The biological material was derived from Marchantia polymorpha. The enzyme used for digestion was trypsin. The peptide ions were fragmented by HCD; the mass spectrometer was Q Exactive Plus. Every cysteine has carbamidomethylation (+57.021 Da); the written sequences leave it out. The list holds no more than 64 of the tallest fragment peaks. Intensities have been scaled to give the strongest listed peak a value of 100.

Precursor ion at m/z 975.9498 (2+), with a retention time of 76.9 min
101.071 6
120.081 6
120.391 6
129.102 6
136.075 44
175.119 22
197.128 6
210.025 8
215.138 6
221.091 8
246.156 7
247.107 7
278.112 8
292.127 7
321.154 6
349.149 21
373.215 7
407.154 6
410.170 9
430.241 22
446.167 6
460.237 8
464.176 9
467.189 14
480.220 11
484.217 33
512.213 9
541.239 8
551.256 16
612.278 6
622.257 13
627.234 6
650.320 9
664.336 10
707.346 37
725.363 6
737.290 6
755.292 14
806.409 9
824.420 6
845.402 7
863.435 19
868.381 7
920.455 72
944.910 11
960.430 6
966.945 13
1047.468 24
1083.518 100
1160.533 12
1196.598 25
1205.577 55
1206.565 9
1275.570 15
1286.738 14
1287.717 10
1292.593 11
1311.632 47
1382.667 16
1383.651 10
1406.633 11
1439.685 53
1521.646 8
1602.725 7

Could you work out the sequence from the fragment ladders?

The precursor ion at m/z 975.9498 carries charge 2+, so its neutral mass is 1949.885 Da.

y series from the C-terminal end, starting value H2O + H+ (19.018):
y1 175.119: +156.101 = R
y3 373.215: +198.096 = a gap consistent with P + T
y4 430.241: +57.026 = G
y6 650.320: +220.079 = a gap consistent with G + Y
y7 707.346: +57.026 = G
y8 806.409: +99.063 = V
y9 863.435: +57.026 = G
y10 920.455: +57.020 = G
y11 1083.518: +163.063 = Y
y12 1196.598: +113.080 = L/I
y13 1311.632: +115.034 = D
y14 1382.667: +71.035 = A
y15 1439.685: +57.018 = G
MH+ minus the last y ion: 511.21 = a gap of unknown composition

Reading the b ions from the N-terminus, with a proton (1.007) as the start:
b(n) 292.127: +291.120 = a gap consistent with Q + Y
b(n) 349.149: +57.022 = G
b(n) 512.213: +163.064 = Y
b(n) 755.292: +243.079 = a gap consistent with D + Q, or E + N
b(n) 868.381: +113.089 = L/I
b(n) 1521.646: +653.265 = a gap of unknown composition

What the steps support is [291.120 Da]GYGADLYGGVG[220.079 Da]G[198.096 Da]R; they leave the rest open. L stands for leucine or isoleucine, which have the same mass.

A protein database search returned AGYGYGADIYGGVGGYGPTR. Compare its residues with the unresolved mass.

AGY weighs 291.122, for the gap of 291.120.
GY weighs 220.085, for the gap of 220.079.
PT weighs 198.100, for the gap of 198.096.
The peptide's calculated mass is 1949.891 Da.

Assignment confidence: very high
What each peak is: y11 (1083.518), y10 (920.455), y15 (1439.685), y13 (1311.632), immonium Y (136.075), y7 (707.346), a5 (484.217), y12 (1196.598), y1 (175.119), y4 (430.241), b4 (349.149), y9 (863.435), y14 (1382.667), b8 (755.292), b7-H2O (622.257), p-H2O²⁺ (966.945), y8 (806.409), b5 (512.213), y6 (650.320), int(GY) (221.091), b16 (1521.646), int(GYG) (278.112), b9 (868.381), y3 (373.215), y16 (1602.725), b3 (292.127), b8-H2O (737.290), int(YGAD) (407.154), a2 (101.071), a4 (321.154)